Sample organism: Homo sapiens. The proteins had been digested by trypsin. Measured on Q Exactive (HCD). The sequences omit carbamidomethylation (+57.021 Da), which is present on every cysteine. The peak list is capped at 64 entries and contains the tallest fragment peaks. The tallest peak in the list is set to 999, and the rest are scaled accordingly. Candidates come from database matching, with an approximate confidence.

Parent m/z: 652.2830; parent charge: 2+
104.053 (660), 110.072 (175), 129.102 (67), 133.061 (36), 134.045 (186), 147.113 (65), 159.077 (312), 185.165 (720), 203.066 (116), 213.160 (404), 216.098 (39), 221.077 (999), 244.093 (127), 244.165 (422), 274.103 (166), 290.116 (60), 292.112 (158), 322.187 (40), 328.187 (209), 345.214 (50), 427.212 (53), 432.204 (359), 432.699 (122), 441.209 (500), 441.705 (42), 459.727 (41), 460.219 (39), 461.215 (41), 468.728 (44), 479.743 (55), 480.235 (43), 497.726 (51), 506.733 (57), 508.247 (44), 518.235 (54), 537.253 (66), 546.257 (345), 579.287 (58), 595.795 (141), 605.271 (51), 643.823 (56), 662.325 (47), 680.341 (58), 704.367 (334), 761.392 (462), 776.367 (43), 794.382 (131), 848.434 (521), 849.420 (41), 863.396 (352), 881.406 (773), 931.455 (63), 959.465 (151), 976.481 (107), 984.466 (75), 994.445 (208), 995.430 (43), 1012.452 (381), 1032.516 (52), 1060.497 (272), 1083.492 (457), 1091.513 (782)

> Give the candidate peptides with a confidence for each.
  ALHGEATNSMASD (0.99)

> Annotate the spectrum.
104.053 [Imm-M], 110.072 [Imm-H], 134.045 [y1], 159.077 [AS internal], 203.066 [y2-18], 216.098 [TN internal], 221.077 [y2], 274.103 [y3-18], 290.116 [SMA internal], 292.112 [y3], 322.187 [b3], 432.204 [b9-18^2], 432.699 [b9-17^2], 441.209 [b9^2], 497.726 [b10-18^2], 506.733 [b10^2], 508.247 [b5], 579.287 [b6], 662.325 [b7-18], 680.341 [b7], 776.367 [b8-18], 794.382 [b8], 863.396 [b9-18], 881.406 [b9], 994.445 [b10-18], 995.430 [b10-17], 1012.452 [b10], 1083.492 [b11]

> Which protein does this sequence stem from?
Double-stranded RNA-specific adenosine deaminase (ADAR, P55265), residues 679 to 691.

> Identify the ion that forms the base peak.
mz=221.077; ion=y2; description=the last 2 residues (SD), charge 1+

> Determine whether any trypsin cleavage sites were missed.
No, none.